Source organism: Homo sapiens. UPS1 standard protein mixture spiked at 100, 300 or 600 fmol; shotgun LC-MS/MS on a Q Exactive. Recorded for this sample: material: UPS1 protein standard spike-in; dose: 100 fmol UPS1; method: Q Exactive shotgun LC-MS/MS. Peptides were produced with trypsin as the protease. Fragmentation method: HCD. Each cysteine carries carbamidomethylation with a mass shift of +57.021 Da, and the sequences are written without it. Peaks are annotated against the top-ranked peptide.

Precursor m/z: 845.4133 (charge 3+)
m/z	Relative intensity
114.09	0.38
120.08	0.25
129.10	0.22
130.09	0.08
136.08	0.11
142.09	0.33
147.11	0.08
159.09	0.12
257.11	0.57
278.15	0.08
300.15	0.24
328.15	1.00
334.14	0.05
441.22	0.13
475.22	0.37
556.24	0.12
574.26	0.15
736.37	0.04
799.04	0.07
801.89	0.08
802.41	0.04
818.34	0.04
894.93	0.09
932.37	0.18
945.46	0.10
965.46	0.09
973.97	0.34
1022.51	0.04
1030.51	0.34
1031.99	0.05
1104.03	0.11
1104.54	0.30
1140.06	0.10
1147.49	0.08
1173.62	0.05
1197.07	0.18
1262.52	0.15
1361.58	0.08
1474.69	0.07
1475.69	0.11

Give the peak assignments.
147.11 [y1 +K], 278.15 [y2 +M], 441.22 [y3 +Y], 556.24 [y4 +D], 818.34 [y6 +FD], 932.37 [y7 +N], 1147.49 [y9 +SK], 574.26 [y9²⁺], 1262.52 [y10 +D], 1361.58 [y11 +V], 1474.69 [y12 +L], 801.89 [y13²⁺ +K], 894.93 [y14²⁺ +W], 945.46 [y15²⁺ +T], 973.97 [y16²⁺ +G], 1030.51 [y17²⁺ +L], 1104.03 [y18²⁺ +F], 736.37 [y18³⁺], 1197.07 [y20²⁺ +DA], 142.09 [b1 +[Acetyl]-V], 257.11 [b2 +D], 328.15 [b3 +A], 475.22 [b4 +F], 1173.62 [b10], 129.10 [y1-H2O], 130.09 [y1-NH3], 965.46 [y16-NH3²⁺], 114.09 [a1], 300.15 [a3], 334.14 [int(DAF)], 120.08 [F immonium], 136.08 [Y immonium], 159.09 [W immonium], 1475.69 [y12 isotope]

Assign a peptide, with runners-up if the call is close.
[Acetyl]-VDAFLGTWKLVDSKNFDDYMK, probability 0.99